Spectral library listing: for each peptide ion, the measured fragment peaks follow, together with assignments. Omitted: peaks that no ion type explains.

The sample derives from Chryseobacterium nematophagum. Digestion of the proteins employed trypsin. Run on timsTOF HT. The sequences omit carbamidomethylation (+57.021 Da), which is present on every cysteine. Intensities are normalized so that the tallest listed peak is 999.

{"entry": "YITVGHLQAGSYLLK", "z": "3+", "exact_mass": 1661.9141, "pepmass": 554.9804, "ms2": [
  {"MZ": 1386.775, "i": 999, "assignment": "y(13)"},
  {"MZ": 693.893, "i": 493, "assignment": "y(13) 2+"},
  {"MZ": 879.497, "i": 319, "assignment": "y(8)"},
  {"MZ": 751.434, "i": 291, "assignment": "y(7)"},
  {"MZ": 992.573, "i": 229, "assignment": "y(9)"},
  {"MZ": 593.833, "i": 226, "assignment": "y(11) 2+"},
  {"MZ": 395.206, "i": 199, "assignment": "TVGH internal"},
  {"MZ": 373.284, "i": 147, "assignment": "y(3)"},
  {"MZ": 565.311, "i": 98, "assignment": "y(10) 2+"},
  {"MZ": 741.920, "i": 88, "assignment": "y(14)-NH3 2+"},
  {"MZ": 1110.572, "i": 83, "assignment": "b(11)-NH3"},
  {"MZ": 367.212, "i": 65, "assignment": "y(7)-H2O 2+"},
  {"MZ": 643.377, "i": 65, "assignment": "y(12) 2+"},
  {"MZ": 1186.666, "i": 65, "assignment": "y(11)"}
]}
Chance of being right: 99%

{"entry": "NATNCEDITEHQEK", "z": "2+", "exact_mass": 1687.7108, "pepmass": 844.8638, "ms2": [
  {"MZ": 1688.721, "i": 999, "assignment": "parent"},
  {"MZ": 1503.638, "i": 97, "assignment": "y(12)"},
  {"MZ": 1574.677, "i": 24, "assignment": "y(13)"},
  {"MZ": 771.364, "i": 23, "assignment": "y(6)"},
  {"MZ": 1485.618, "i": 20, "assignment": "y(12)-H2O"},
  {"MZ": 1402.594, "i": 20, "assignment": "y(11)"},
  {"MZ": 1288.552, "i": 19, "assignment": "y(10)"},
  {"MZ": 670.315, "i": 18, "assignment": "y(5)"},
  {"MZ": 541.274, "i": 17, "assignment": "y(4)"},
  {"MZ": 999.476, "i": 17, "assignment": "y(8)"},
  {"MZ": 884.445, "i": 15, "assignment": "y(7)"},
  {"MZ": 1128.520, "i": 11, "assignment": "y(9)"}
]}
Chance of being right: 99%

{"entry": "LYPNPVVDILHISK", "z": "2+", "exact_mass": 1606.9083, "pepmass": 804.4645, "ms2": [
  {"MZ": 1331.771, "i": 999, "assignment": "y(12)"},
  {"MZ": 1120.674, "i": 312, "assignment": "y(10)"},
  {"MZ": 1234.717, "i": 78, "assignment": "y(11)"},
  {"MZ": 924.549, "i": 66, "assignment": "y(8)"},
  {"MZ": 1314.747, "i": 59, "assignment": "y(12)-NH3"},
  {"MZ": 1494.839, "i": 51, "assignment": "y(13)"},
  {"MZ": 825.484, "i": 49, "assignment": "y(7)"},
  {"MZ": 484.289, "i": 34, "assignment": "y(4)"},
  {"MZ": 747.919, "i": 33, "assignment": "y(13) 2+"},
  {"MZ": 657.878, "i": 33, "assignment": "y(12)-NH3 2+"},
  {"MZ": 710.454, "i": 25, "assignment": "y(6)"},
  {"MZ": 622.318, "i": 24, "assignment": "PNPVVD internal"},
  {"MZ": 597.367, "i": 24, "assignment": "y(5)"},
  {"MZ": 408.224, "i": 21, "assignment": "PNPV internal"},
  {"MZ": 657.381, "i": 14, "assignment": "y(12)-H2O 2+"},
  {"MZ": 1023.609, "i": 13, "assignment": "y(9)"}
]}
Chance of being right: 99%

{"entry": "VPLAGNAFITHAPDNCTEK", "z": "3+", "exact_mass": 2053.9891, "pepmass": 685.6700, "ms2": [
  {"MZ": 1955.935, "i": 999, "assignment": "y(18)"},
  {"MZ": 1745.792, "i": 305, "assignment": "y(16)"},
  {"MZ": 1858.882, "i": 259, "assignment": "y(17)"},
  {"MZ": 1674.760, "i": 177, "assignment": "y(15)"},
  {"MZ": 863.353, "i": 115, "assignment": "y(7)"},
  {"MZ": 1071.459, "i": 68, "assignment": "y(9)"},
  {"MZ": 1172.503, "i": 66, "assignment": "y(10)"},
  {"MZ": 934.391, "i": 64, "assignment": "y(8)"},
  {"MZ": 597.331, "i": 33, "assignment": "b(12) 2+ M+1"},
  {"MZ": 561.809, "i": 29, "assignment": "b(11) 2+ M+1"},
  {"MZ": 716.827, "i": 29, "assignment": "y(12) 2+"},
  {"MZ": 596.826, "i": 29, "assignment": "b(12) 2+"},
  {"MZ": 1727.779, "i": 29, "assignment": "y(16)-H2O"},
  {"MZ": 1285.588, "i": 29, "assignment": "y(11)"},
  {"MZ": 1503.698, "i": 28, "assignment": "y(13)"},
  {"MZ": 651.276, "i": 27, "assignment": "y(5)"},
  {"MZ": 536.236, "i": 26, "assignment": "y(9) 2+"},
  {"MZ": 1617.747, "i": 22, "assignment": "y(14)"},
  {"MZ": 561.308, "i": 22, "assignment": "b(11) 2+"},
  {"MZ": 381.249, "i": 21, "assignment": "b(4)"},
  {"MZ": 966.538, "i": 20, "assignment": "b(10)-H2O"},
  {"MZ": 623.354, "i": 19, "assignment": "b(7)"},
  {"MZ": 1841.851, "i": 18, "assignment": "y(17)-NH3"}
]}
Chance of being right: 99%

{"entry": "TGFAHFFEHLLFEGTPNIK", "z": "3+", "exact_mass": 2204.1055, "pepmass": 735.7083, "ms2": [
  {"MZ": 2205.112, "i": 999, "assignment": "parent"},
  {"MZ": 1074.478, "i": 142, "assignment": "b(9)"},
  {"MZ": 905.478, "i": 89, "assignment": "y(8)"},
  {"MZ": 1018.551, "i": 80, "assignment": "y(9)"},
  {"MZ": 594.283, "i": 73, "assignment": "b(10) 2+"},
  {"MZ": 937.416, "i": 60, "assignment": "b(8)"},
  {"MZ": 788.881, "i": 57, "assignment": "b(13) 2+"},
  {"MZ": 629.365, "i": 40, "assignment": "y(6)"},
  {"MZ": 1716.820, "i": 32, "assignment": "b(15)-H2O"},
  {"MZ": 758.401, "i": 31, "assignment": "y(7)"},
  {"MZ": 1899.978, "i": 31, "assignment": "y(16)"},
  {"MZ": 729.705, "i": 25, "assignment": "parent-H2O 3+"},
  {"MZ": 1828.939, "i": 23, "assignment": "y(15)"},
  {"MZ": 867.923, "i": 22, "assignment": "b(15) 2+"},
  {"MZ": 650.830, "i": 17, "assignment": "b(11) 2+"},
  {"MZ": 846.436, "i": 16, "assignment": "y(14) 2+"},
  {"MZ": 724.356, "i": 16, "assignment": "b(12) 2+"},
  {"MZ": 740.388, "i": 13, "assignment": "y(7)-H2O"},
  {"MZ": 514.234, "i": 13, "assignment": "b(5)"}
]}
Chance of being right: 99%